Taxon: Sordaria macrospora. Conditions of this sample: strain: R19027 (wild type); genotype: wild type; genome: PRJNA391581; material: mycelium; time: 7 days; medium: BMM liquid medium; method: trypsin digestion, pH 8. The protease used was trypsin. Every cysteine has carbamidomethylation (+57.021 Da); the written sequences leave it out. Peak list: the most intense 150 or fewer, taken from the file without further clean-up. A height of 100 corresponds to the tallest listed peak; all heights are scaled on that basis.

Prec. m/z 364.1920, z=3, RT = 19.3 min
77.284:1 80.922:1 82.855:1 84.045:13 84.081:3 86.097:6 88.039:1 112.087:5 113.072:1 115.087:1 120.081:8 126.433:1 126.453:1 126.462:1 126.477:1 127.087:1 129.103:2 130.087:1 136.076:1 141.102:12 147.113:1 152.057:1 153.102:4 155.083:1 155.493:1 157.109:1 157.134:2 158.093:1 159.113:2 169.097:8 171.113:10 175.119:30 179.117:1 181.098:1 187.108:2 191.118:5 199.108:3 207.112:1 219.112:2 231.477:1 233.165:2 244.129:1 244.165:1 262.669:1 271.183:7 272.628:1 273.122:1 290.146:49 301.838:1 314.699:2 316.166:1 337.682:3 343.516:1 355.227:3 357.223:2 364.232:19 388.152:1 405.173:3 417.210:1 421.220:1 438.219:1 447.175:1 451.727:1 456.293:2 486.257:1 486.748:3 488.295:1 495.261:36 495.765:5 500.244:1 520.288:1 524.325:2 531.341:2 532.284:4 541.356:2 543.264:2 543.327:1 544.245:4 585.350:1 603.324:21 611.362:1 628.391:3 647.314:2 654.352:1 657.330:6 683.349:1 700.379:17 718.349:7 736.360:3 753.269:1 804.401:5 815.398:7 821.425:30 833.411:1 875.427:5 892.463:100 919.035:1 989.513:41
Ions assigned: 175.12 is y1 +R, 290.15 is y2 +D, 405.17 is y3 +D, 337.68 is y5 2+ +LR, 821.43 is y6 +F, 892.46 is y7 +A, 989.51 is y8 +P, 495.26 is y8 2+, 199.11 is b2 +TP, 417.21 is b4 +AF, 157.11 is y1-H2O, 158.09 is y1-NH3, 273.12 is y2-NH3, 543.26 is y4-H2O, 544.25 is y4-NH3, 272.63 is y4-NH3 2+, 657.33 is y5-NH3, 804.40 is y6-NH3, 438.22 is y7-NH3 2+, 486.26 is y8-H2O 2+, 486.75 is y8-NH3 2+, 181.10 is b2-H2O, 171.11 is a2, 141.10 is internal PA-CO, 169.10 is internal PA, 191.12 is internal AF-CO, 219.11 is internal AF, 316.17 is internal PAF, 488.30 is internal AFLR, 500.24 is internal LRDD, 532.28 is internal FLRD, 585.35 is internal PAFLR, 700.38 is internal PAFLRD, 86.10 is L/I immonium, 88.04 is D immonium, 112.09 is R-NH3 immonium, 120.08 is F immonium, 495.77 is y8 2+ isotope
Best match: TPAFLRDDR
Conf.: 99%
Molecular formula: C47H75N15O15
Theoretical neutral mass: 1089.5567 Da
Mass error: -2.3 ppm
Cleavages seen: 7 of 8
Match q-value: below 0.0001
Protein: DUF8035 domain-containing protein (SMACR_01312, A0A8S8ZXL7)
Species: Sordaria macrospora
Precursor neutral mass: 1089.554 Da
Residues the ladder does not order: L5-R6